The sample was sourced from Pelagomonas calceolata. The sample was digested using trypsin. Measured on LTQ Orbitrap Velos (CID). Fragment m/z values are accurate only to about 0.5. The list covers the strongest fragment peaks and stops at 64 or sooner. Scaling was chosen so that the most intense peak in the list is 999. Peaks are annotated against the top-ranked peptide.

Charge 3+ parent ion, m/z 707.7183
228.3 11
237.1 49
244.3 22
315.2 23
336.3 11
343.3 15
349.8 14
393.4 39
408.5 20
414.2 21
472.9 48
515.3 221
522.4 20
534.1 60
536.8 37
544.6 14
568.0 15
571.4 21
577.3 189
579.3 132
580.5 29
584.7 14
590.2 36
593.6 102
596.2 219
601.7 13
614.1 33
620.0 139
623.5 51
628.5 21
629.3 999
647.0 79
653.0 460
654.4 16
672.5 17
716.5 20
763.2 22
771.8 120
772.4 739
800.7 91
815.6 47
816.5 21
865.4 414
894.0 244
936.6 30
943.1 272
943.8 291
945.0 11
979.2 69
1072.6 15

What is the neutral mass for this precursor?
2120.133 Da [(m/z − 1.00728) × 3].

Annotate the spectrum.
y2 = 237.1, y4 = 393.4, y5 = 522.4, y6 = 579.3, y7 = 936.6, b5 = 815.6, b7 = 1072.6, b7(2+) = 536.8, b8(2+) = 593.6, b9(2+) = 772.4, b10(2+) = 800.7, b11(2+) = 865.4, b12(2+) = 894.0, b13(2+) = 943.1, b9-18(2+) = 763.2, y6+i = 580.5, b5+i = 816.5

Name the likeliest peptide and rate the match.
[TMT6plex]-ANDWVEQLK[TMT6plex]GEGVAF
Confidence in the match: 99%

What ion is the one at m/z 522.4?
Identity of m/z 522.4: y5 - the last 5 residues (EGVAF), charge 1+.

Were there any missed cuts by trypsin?
Missed sites: 1, after K9.

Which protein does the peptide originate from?
Flavodoxin-like domain-containing protein (PECAL_2P09100, A0A8J2WVX7), residues 188 to 202.